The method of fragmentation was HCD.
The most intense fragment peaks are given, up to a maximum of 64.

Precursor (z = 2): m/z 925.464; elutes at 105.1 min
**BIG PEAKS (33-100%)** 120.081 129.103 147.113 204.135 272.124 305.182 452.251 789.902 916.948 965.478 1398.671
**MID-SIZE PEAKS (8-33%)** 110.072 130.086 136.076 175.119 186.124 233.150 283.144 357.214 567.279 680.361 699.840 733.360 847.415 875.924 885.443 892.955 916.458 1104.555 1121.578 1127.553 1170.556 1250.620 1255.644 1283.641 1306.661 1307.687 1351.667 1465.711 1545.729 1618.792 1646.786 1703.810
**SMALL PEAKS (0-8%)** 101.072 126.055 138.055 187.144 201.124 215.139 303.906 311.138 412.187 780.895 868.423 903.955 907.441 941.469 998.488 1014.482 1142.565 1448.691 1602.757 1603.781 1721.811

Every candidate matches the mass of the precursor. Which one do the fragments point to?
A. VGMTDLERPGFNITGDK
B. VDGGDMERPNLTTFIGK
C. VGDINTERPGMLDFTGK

(C)

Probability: 99%
Peak assignments: 120.081 imm F; 129.103 a(2); 130.086 y(1)-NH3; 147.113 y(1); 186.124 y(2)-H2O; 204.135 y(2); 272.124 b(3); 305.182 y(3); 452.251 y(4); 567.279 y(5); 680.361 y(6); 699.840 b(13)^2+; 733.360 y(13)^2+; 780.895 y(14)-H2O^2+; 789.902 y(14)^2+; 847.415 y(15)^2+; 868.423 y(8); 875.924 y(16)^2+; 885.443 b(8); 916.458 prec-H2O^2+; 916.948 prec-NH3^2+; 965.478 y(9); 1104.555 y(10)-NH3; 1121.578 y(10); 1142.565 a(11); 1170.556 b(11); 1250.620 y(11); 1255.644 a(12); 1283.641 b(12); 1351.667 y(12); 1398.671 b(13); 1448.691 y(13)-NH3; 1465.711 y(13); 1545.729 b(14); 1618.792 a(15); 1646.786 b(15); 1703.810 b(16)